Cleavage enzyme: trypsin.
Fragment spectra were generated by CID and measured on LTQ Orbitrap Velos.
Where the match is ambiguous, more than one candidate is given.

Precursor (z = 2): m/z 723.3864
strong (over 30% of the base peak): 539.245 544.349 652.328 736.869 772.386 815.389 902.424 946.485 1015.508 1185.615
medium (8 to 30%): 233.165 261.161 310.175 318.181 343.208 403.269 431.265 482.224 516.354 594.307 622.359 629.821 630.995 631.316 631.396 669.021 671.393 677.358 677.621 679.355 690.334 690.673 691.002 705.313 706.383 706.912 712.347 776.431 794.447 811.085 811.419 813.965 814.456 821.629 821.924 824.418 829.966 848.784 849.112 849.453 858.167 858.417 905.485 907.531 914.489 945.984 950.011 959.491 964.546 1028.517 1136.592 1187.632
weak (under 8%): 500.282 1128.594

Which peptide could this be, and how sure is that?
FLGLLSYIGGDYK
Match probability: 0.99

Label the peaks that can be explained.
310.175 -> y2 | 482.224 -> y4 | 539.245 -> y5 | 652.328 -> y6 | 815.389 -> y7 | 902.424 -> y8 | 1015.508 -> y9 | 1128.594 -> y10 | 1185.615 -> y11 | 261.161 -> b2 | 318.181 -> b3 | 431.265 -> b4 | 544.349 -> b5 | 794.447 -> b7 | 907.531 -> b8 | 964.546 -> b9 | 1136.592 -> b11 | 776.431 -> b7-H2O | 233.165 -> a2 | 403.269 -> a4 | 516.354 -> a5

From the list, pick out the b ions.
b2, b3, b4, b5, b7, b8, b9 and b11.

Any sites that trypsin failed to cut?
No missed cleavages.